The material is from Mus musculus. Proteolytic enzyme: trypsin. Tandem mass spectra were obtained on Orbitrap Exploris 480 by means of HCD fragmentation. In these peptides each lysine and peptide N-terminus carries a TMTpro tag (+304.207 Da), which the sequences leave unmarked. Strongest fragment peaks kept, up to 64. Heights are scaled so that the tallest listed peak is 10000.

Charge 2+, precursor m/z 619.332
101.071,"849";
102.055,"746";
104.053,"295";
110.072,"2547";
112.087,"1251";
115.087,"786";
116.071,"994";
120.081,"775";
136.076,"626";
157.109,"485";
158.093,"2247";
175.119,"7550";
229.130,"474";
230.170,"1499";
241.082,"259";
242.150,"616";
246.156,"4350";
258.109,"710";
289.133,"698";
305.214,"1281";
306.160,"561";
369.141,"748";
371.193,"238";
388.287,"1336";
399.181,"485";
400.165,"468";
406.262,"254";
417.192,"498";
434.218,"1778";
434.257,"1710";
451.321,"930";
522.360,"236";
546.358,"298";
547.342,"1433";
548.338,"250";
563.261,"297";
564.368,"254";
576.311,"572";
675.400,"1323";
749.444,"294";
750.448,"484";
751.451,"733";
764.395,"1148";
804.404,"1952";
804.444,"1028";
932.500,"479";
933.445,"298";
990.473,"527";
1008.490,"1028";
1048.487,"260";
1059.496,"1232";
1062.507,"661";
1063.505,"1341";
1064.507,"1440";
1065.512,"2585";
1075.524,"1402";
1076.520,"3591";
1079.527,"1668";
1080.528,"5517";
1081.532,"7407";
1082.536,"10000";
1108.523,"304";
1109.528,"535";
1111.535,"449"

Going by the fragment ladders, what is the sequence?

Converting the precursor at m/z 619.332 (2+) to neutral mass gives 1236.649 Da.

y series, reading in from the C-terminus, initial value water plus a proton (19.018):
y1 175.119: +156.101 = R
y2 306.160: +131.041 = M
y3 434.218: +128.058 = Q
y4 563.261: +129.043 = E
y6 804.404: +241.143 = possibly L/I + Q (order not shown)
Spacing between the final y ion and MH+: 433.25 = E with the terminal +304.21

b-ion ladder, read starting at the N-terminus, from a single proton (1.007):
b1 434.257: +433.250 = E with the terminal +304.21
b2 547.342: +113.085 = L/I
b3 675.400: +128.058 = Q
b4 804.444: +129.044 = E
b5 932.500: +128.056 = Q
Last b ion to whole peptide (MH+, less water): 287.15 = possibly M + R, or T + W (order not shown)

Peptide: ELQEQMR | calculated mass: 1236.646 Da. The masses do not tell L from I, so that choice is not read from the ladders.

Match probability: 0.99
Identified fragments:
m/z 175.119: y1
m/z 158.093: y1-NH3
m/z 804.404: y6
m/z 434.218: y3
m/z 434.257: b1
m/z 547.342: b2
m/z 675.400: b3
m/z 305.214: cleaved tag
m/z 112.087: immonium R-NH3
m/z 804.444: b4
m/z 101.071: immonium Q
m/z 102.055: immonium E
m/z 289.133: y2-NH3
m/z 306.160: y2
m/z 417.192: y3-NH3
m/z 157.109: y1-H2O
m/z 932.500: b5
m/z 563.261: y4
m/z 104.053: immonium M
m/z 406.262: a1
m/z 371.193: int. LQE